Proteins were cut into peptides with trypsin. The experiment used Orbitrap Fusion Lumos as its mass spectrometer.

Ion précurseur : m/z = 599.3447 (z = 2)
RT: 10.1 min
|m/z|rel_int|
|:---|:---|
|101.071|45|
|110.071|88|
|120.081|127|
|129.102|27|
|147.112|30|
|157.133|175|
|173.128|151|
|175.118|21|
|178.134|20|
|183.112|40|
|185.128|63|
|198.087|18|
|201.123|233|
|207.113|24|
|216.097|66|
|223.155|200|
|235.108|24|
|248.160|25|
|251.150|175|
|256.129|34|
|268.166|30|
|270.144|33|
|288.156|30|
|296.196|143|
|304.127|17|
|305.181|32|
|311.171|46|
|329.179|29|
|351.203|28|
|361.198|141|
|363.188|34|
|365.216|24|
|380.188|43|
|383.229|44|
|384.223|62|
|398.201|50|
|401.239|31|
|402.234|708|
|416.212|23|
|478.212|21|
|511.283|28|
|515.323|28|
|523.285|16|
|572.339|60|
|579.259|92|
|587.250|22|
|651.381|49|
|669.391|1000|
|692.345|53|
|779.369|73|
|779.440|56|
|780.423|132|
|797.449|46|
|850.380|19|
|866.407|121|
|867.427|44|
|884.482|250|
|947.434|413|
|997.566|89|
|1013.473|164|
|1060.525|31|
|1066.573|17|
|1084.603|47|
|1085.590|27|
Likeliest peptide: LSLSQPGLPGTK
Confidence: almost certain
Other candidates: none
Modifications: none; Calculated monoisotopic mass: 1196.6765 Da; Bonds covered: 11 of 11
Annotation: [(669.391, "y7"), (402.234, "y4"), (884.482, "y9"), (201.123, "b2"), (173.128, "a2"), (296.196, "b3-H2O"), (780.423, "y8-NH3"), (997.566, "y10"), (216.097, "internal SQ"), (384.223, "y4-H2O"), (572.339, "y6"), (651.381, "y7-H2O"), (1084.603, "y11"), (797.449, "y8"), (311.171, "internal LSQ-H2O"), (101.071, "Imm-Q"), (383.229, "b4-H2O"), (183.112, "b2-H2O"), (256.129, "internal PGT"), (305.181, "y3"), (401.239, "b4"), (288.156, "y3-NH3"), (147.112, "y1"), (268.166, "internal PGL"), (329.179, "internal LSQ"), (515.323, "y5"), (511.283, "b5-H2O"), (129.102, "y1-H2O"), (248.160, "y2"), (365.216, "internal PGLP"), (416.212, "internal SLSQ"), (198.087, "internal SQ-H2O"), (523.285, "internal PGLPGT")]